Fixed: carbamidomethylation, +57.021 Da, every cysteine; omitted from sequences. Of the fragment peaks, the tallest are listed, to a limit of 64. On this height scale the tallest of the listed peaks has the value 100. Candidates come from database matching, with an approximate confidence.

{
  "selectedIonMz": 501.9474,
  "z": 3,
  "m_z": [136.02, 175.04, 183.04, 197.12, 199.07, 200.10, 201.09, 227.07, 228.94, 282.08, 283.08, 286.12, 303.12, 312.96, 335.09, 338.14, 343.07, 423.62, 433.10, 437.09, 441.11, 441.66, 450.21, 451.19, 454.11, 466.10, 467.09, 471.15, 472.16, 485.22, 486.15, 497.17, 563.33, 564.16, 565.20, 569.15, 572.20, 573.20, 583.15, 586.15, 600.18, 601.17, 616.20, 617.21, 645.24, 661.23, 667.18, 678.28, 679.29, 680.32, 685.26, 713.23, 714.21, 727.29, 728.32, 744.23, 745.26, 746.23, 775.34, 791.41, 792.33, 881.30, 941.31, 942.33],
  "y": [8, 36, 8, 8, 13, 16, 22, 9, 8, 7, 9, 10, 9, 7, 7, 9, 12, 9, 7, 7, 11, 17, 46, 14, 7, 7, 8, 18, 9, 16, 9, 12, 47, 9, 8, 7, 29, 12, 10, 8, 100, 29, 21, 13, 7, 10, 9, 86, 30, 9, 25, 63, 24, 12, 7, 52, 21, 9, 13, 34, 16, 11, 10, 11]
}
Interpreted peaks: 175.04 -> y1 | 303.12 -> y2 | 450.21 -> y3 | 563.33 -> y4 | 282.08 -> y4^2 | 678.28 -> y5 | 791.41 -> y6 | 343.07 -> b3 | 600.18 -> b5 | 713.23 -> b6 | 941.31 -> b8 | 286.12 -> y2-NH3 | 433.10 -> y3-NH3 | 454.11 -> b4-NH3 | 583.15 -> b5-NH3 | 471.15 -> b4 or b8^2 | 572.20 -> a5 or y9-H2O^2 | 451.19 -> y3 iso1 | 564.16 -> y4 iso1 | 679.29 -> y5 iso1 | 714.21 -> b6 iso1 | 792.33 -> y6 iso1
Peptide: GREQELIDIFKR - 0.99
Modifications: none; Molecular formula: C66H110N20O20; Error: -0.1 ppm; Bond coverage: 8 of 11; Neutral mass: 1502.820 Da

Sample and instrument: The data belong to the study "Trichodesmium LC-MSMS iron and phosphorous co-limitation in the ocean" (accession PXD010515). The analysed material came from Trichodesmium erythraeum IMS101. Trichodesmium erythraeum IMS101 was grown under replete, iron-limited, phosphorus-limited and Fe/P co-limited conditions. Cell lines had been selected under 380 or 750 ppm CO2 for about 7 years. The study compares label-free proteomes across nutrient and CO2 treatments with three biological replicates each. Sample conditions: strain: IMS101. Enzymatic digestion was performed using trypsin. Source instrument: Orbitrap Fusion. Expect fragment mass errors of up to 0.5 m/z.